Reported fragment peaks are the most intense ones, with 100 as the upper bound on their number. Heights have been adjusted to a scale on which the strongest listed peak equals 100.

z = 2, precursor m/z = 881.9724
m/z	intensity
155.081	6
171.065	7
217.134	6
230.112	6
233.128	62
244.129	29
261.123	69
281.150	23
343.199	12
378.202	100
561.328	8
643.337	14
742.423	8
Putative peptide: SGVVTQAVLTQGPFPYV
Probability: 90%
Precursor error: +0.1 ppm
Intensity explained: 92%
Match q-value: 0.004
From protein: Fucoxanthin chl a/c light-harvesting protein (Lhcr4, B8C0K3)
Location: 187-203
Matched peaks: y2 281.150 | y3 378.202 | b3 244.129 | b4 343.199 | b7 643.337 | int(GP) 155.081 | int(TQ) 230.112 | int(PY-CO) 233.128 | int(PY) 261.123

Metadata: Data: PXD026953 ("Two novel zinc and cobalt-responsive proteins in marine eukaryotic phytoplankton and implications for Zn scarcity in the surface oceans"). Recorded for this sample: organism: Thalassiosira pseudonana; strain: CCMP1335; material: whole cells; treatment: cobalt added (no zinc); time: log phase; medium: EDTA-buffered trace metal seawater medium. Enzyme: trypsin. Which instrument? Q Exactive.